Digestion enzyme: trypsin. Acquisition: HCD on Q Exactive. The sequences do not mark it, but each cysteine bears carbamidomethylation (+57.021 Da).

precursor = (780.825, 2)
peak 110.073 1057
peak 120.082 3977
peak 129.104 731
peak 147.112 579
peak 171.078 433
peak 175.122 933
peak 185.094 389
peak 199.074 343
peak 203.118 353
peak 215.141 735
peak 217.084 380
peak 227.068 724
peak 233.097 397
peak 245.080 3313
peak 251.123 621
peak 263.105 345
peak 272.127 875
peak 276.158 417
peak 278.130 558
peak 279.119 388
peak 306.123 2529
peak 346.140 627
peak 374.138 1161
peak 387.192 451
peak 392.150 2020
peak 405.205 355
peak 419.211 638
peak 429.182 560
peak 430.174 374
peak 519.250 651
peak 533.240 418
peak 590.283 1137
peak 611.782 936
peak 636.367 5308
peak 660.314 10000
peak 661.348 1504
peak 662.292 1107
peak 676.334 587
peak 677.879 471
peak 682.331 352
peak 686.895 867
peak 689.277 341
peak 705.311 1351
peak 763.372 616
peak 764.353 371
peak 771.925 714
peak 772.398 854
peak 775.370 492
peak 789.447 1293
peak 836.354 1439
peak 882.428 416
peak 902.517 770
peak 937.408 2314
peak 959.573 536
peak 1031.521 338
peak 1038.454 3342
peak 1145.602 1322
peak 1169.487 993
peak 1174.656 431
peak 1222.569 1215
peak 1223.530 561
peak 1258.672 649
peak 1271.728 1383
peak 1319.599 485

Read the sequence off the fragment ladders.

Precursor record: m/z 780.825 | charge 2+ | neutral mass 1559.635 Da.

y series (read from the C-terminus; start 19.018, water plus a proton):
y1 147.112: +128.094 = K
y2 276.158: +129.046 = E
y3 405.205: +129.047 = E
y4 519.250: +114.045 = N
y5 590.283: +71.033 = A
y6 705.311: +115.028 = D
y7 836.354: +131.043 = M
y8 937.408: +101.054 = T
y9 1038.454: +101.046 = T
y10 1169.487: +131.033 = M
MH+ exceeds the last y ion by 391.16, corresponding to a gap, not read here

b ions: N-terminus first, starting mass one proton (1.007):
b2 245.080: +244.073 = perhaps D + E, or M(+15.99) + P (order unknown)
b3 392.150: +147.070 = F

From these steps alone: (244.073 Da)FMTTMDANEEK.

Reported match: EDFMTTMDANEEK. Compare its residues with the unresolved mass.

- ED: calculated 244.070, observed 244.073
The peptide's calculated mass is 1559.612 Da.

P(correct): 99%
Fragment matches: 120.082 -> imm. F; 129.104 -> y1-18; 147.112 -> y1; 217.084 -> a2; 227.068 -> b2-18; 245.080 -> b2; 276.158 -> y2; 374.138 -> b3-18; 387.192 -> y3-18; 392.150 -> b3; 405.205 -> y3; 519.250 -> y4; 590.283 -> y5; 705.311 -> y6; 836.354 -> y7; 937.408 -> y8; 1038.454 -> y9; 1169.487 -> y10